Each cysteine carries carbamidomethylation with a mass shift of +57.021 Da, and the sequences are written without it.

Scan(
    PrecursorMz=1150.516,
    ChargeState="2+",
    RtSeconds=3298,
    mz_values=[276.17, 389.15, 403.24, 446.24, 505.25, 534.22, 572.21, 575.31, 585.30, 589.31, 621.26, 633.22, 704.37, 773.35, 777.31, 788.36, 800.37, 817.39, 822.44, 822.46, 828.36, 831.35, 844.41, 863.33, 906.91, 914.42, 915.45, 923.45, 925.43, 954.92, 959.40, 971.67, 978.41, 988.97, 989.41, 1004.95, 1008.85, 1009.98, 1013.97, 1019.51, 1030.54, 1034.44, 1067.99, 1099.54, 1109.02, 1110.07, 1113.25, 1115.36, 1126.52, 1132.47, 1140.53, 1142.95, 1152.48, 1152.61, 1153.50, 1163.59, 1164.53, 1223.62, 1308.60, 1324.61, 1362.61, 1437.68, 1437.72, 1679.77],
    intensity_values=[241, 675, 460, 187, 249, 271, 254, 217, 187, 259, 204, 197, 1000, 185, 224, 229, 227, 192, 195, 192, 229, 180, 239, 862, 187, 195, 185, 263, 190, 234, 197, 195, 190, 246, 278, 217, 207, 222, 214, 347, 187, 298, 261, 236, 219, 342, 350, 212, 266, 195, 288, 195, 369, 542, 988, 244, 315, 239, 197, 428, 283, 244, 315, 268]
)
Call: SWDVCSQLGQSEGYQDLATR
Conf.: 90%
Formula: C96H146N28O36S
Monoisotopic mass: 2299.0175 Da
Intensity explained: 20%
Cleavages seen: 8 of 19
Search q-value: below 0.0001
Protein: NBAS subunit of NRZ tethering complex (NBAS, A2RRP1)
Residues: 1315-1334
Marked peaks: 276.17 = y2, 389.15 = b3, 575.31 = y5, 863.33 = b7, 906.91 = y16 2+, 923.45 = y8, 959.40 = b8-NH3, 1004.95 = y18-H2O 2+, 1013.97 = y18 2+, 1324.61 = y12, 1437.68 = y13

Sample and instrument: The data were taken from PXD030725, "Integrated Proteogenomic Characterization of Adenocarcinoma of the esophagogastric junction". Sample source (organism): Homo sapiens. Sample conditions: material: esophagogastric junction tissue. The digest was prepared with trypsin. For these measurements the instrument was autoflex.